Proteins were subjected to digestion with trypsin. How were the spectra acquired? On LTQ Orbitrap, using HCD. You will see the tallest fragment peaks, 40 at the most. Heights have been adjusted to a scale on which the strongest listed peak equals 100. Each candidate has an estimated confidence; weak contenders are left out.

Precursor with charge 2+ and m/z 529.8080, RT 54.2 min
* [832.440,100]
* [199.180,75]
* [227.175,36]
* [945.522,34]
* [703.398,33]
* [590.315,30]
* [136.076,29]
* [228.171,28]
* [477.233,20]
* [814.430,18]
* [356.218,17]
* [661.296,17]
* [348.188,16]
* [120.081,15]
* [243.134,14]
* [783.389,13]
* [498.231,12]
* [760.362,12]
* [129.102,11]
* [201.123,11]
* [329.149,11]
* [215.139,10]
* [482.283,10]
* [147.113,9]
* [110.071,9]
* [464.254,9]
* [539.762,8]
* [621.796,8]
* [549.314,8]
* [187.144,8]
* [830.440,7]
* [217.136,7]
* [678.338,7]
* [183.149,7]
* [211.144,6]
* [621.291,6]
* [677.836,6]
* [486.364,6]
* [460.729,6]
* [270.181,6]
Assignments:
- 147.11: y1
- 348.19: y3
- 477.23: y4
- 590.32: y5
- 703.40: y6
- 832.44: y7
- 945.52: y8
- 227.18: b2
- 356.22: b3
- 129.10: y1-H2O
- 814.43: y7-H2O
- 199.18: a2
- 215.14: internal LE-CO
- 243.13: internal LE
Possible peptides:
1. ILELLENSK, 99%
Calculated monoisotopic mass: 1057.6019 Da
Precursor error: -0.5 ppm
Matched intensity: 61%
Cleavages seen: 7 of 8
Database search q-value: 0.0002
Residues whose order the peaks leave open: N7-S8